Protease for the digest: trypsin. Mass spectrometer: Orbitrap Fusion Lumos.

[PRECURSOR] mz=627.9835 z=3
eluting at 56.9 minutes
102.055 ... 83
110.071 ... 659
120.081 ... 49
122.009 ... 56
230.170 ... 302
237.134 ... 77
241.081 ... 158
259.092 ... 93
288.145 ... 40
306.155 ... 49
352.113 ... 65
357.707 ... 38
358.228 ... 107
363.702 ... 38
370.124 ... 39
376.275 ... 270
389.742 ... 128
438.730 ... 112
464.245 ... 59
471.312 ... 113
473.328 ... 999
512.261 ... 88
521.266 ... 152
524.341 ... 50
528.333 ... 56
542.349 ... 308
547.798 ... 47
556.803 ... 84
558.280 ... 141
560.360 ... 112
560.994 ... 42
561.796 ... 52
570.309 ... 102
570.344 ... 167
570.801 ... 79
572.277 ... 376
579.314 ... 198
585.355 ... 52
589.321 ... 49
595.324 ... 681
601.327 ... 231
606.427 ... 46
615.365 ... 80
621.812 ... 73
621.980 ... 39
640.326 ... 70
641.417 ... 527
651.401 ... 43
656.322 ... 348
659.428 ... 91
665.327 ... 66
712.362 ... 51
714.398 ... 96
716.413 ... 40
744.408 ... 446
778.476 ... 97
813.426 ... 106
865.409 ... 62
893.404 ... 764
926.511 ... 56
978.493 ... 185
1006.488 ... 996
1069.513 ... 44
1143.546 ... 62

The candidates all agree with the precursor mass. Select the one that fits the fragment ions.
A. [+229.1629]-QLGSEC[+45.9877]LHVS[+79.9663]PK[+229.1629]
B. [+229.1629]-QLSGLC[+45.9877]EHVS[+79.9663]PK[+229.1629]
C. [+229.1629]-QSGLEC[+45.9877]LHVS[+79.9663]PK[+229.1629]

Select A ([+229.1629]-QLGSEC[+45.9877]LHVS[+79.9663]PK[+229.1629]). Compare the matched b and y ions: 14 for A, 11 for B and 12 for C.

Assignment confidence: very strong
Peaks accounted for: 376.275 -> y1 | 473.328 -> y2 | 640.326 -> y3 | 438.730 -> y5++ | 358.228 -> b1 | 471.312 -> b2 | 528.333 -> b3 | 615.365 -> b4 | 744.408 -> b5 | 893.404 -> b6 | 1006.488 -> b7 | 1143.546 -> b8 | 572.277 -> b8++ | 621.812 -> b9++ | 542.349 -> y3-H3PO4 | 641.417 -> y4-H3PO4 | 778.476 -> y5-H3PO4 | 389.742 -> y5-H3PO4++ | 656.322 -> b10-H3PO4++ | 716.413 -> a5 | 865.409 -> a6 | 978.493 -> a7 | 595.324 -> precursor-H3PO4+++ | 621.980 -> precursor-H2O+++ | 237.134 -> HV internal | 102.055 -> immonium E | 110.071 -> immonium H | 230.170 -> cleaved tag